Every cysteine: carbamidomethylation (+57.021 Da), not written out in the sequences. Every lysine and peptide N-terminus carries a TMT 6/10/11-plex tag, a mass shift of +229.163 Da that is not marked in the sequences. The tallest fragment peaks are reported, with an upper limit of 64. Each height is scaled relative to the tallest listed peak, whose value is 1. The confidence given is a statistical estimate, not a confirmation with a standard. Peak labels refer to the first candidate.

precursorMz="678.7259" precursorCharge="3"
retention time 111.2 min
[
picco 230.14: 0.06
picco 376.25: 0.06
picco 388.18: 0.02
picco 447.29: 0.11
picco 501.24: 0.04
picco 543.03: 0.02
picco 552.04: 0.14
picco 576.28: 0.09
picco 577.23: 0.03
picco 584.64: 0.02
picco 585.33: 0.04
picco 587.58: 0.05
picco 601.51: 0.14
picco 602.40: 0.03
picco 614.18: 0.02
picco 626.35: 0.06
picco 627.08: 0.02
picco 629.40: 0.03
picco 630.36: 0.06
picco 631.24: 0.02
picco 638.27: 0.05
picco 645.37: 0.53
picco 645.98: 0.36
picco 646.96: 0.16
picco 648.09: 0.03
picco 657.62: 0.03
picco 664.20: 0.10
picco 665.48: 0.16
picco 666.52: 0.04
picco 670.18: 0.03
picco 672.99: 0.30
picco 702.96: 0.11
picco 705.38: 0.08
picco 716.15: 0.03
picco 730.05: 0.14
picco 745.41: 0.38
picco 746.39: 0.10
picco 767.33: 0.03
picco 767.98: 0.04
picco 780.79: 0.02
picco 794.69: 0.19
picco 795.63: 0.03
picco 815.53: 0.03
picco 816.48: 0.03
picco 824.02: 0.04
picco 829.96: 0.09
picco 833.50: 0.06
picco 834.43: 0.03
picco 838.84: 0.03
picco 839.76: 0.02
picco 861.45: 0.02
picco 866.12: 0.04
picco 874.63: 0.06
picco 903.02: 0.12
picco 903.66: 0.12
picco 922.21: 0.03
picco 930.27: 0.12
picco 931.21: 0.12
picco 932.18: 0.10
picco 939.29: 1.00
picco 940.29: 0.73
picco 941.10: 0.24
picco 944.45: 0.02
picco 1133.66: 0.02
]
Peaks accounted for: 376.25 [y(1)+ +K]; 447.29 [y(2)+ +A]; 576.28 [y(3)+ +E]; 705.38 [y(4)+ +E]; 833.50 [y(5)+ +Q]; 645.37 [y(7)++ +KV]; 702.96 [y(8)++ +D]; 767.33 [y(9)++ +E]; 824.02 [y(10)++ +I]; 874.63 [y(11)++ +T]; 388.18 [b(2)+ +GT]; 501.24 [b(3)+ +I]; 630.36 [b(4)+ +E]; 745.41 [b(5)+ +D]; 552.04 [b(6)++ +K]; 601.51 [b(7)++ +V]; 665.48 [b(8)++ +Q]; 730.05 [b(9)++ +E]; 794.69 [b(10)++ +E]; 829.96 [b(11)++ +A]; 816.48 [y(5)-NH3+]; 672.99 [precursor-H2O+++]; 577.23 [y(3)+ isotope]; 631.24 [b(4)+ isotope]; 746.39 [b(5)+ isotope]; 834.43 [y(5)+ isotope]
First choice: GTIEDKVQEEAK (99%)
Elemental formula: C80[13C]12H155N18[15N]3O29; Bond coverage: 11 of 11; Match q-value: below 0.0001; Organism: Rattus norvegicus

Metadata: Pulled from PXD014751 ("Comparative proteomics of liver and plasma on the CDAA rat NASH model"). Derived from Rattus norvegicus. Digestion of the proteins employed trypsin. Setup: Orbitrap Fusion Lumos, CID. Expect fragment mass errors of up to 0.5 m/z.